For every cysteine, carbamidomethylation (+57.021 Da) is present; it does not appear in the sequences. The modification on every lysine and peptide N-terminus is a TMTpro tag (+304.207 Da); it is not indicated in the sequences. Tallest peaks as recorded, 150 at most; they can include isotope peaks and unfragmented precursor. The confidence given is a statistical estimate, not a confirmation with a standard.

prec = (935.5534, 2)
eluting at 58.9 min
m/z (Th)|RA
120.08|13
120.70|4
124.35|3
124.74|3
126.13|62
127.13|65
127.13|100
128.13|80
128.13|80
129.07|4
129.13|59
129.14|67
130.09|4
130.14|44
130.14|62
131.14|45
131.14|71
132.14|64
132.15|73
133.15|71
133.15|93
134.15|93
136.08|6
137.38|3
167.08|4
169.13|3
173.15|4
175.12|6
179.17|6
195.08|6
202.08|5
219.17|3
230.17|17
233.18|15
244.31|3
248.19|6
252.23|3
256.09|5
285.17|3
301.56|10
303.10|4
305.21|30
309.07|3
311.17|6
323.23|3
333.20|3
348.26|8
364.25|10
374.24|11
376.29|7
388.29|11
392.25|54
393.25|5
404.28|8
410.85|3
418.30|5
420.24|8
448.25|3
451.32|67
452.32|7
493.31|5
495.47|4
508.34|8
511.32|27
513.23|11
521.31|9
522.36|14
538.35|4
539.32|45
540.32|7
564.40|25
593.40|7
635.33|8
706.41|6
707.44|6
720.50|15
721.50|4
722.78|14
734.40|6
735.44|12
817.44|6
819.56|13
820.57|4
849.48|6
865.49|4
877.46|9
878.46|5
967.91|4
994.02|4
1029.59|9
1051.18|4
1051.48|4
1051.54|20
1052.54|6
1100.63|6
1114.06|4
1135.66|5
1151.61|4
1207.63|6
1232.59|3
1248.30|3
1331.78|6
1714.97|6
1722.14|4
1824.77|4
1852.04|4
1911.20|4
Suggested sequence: SFPVNSDVGVLK (0.99)
PTMs: only the fixed ones
Molecular formula: C73[13C]14H142N16[15N]4O24
Calculated monoisotopic mass: 1869.0857 Da
Precursor mass error: +3.5 ppm
Matched intensity: 80%
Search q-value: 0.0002
Protein's organism: Rattus norvegicus
Order taken from the database: P3-V4, S6-D7
Fragment matches: imm. F at 120.08; reporter at 126.13; reporter at 127.13; reporter at 127.13; reporter at 128.13; reporter at 128.13; reporter at 129.13; reporter at 129.14; reporter at 130.14; reporter at 130.14; reporter at 131.14; reporter at 131.14; reporter at 132.14; reporter at 132.15; reporter at 133.15; reporter at 133.15; reporter at 134.15; NS internal at 202.08; intact tag at 305.21; PVN internal at 311.17; a1 at 364.25; b1 at 392.25; b1+i at 393.25; y1 at 451.32; y1+i at 452.32; PVNSD internal at 513.23; b2-H2O at 521.31; b2 at 539.32; b2+i at 540.32; y2 at 564.40; a4 at 707.44; y4 at 720.50; y4+i at 721.50; b4 at 735.44; y5 at 819.56; y5+i at 820.57; b5 at 849.48; b7 at 1051.54; b7+i at 1052.54; y8 at 1135.66; b9 at 1207.63; y10 at 1331.78

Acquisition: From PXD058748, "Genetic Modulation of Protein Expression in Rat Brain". The sample was sourced from Rattus norvegicus. Protease for the digest: trypsin. Acquisition details: instrument Orbitrap Fusion, fragmentation HCD.